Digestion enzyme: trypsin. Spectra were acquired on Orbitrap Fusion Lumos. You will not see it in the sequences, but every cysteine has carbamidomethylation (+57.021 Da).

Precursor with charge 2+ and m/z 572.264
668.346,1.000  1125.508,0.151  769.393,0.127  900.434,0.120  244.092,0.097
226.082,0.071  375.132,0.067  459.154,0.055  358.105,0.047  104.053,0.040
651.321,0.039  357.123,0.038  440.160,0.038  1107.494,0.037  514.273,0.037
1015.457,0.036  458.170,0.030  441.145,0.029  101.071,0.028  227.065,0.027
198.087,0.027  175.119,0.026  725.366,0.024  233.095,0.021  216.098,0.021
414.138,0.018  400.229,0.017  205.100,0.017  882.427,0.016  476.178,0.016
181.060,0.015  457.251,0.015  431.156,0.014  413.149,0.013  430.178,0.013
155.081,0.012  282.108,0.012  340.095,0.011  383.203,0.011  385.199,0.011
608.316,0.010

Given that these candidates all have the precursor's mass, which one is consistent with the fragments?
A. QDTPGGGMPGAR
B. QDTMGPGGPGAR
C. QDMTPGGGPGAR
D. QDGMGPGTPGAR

Select C (QDMTPGGGPGAR).

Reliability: very high
Fragment assignments: 101.071 a1 | 104.053 imm. M | 155.081 internal-PG | 175.119 y1 | 205.100 internal-MT-CO | 216.098 a2 | 226.082 b2-H2O | 227.065 b2-NH3 | 233.095 internal-MT | 244.092 b2 | 357.123 b3-H2O | 358.105 b3-NH3 | 375.132 b3 | 383.203 y4-NH3 | 385.199 y9(2+) | 400.229 y4 | 457.251 y5 | 458.170 b4-H2O | 459.154 b4-NH3 | 476.178 b4 | 514.273 y6 | 651.321 y8-NH3 | 668.346 y8 | 769.393 y9 | 882.427 y10-H2O | 900.434 y10 | 1015.457 y11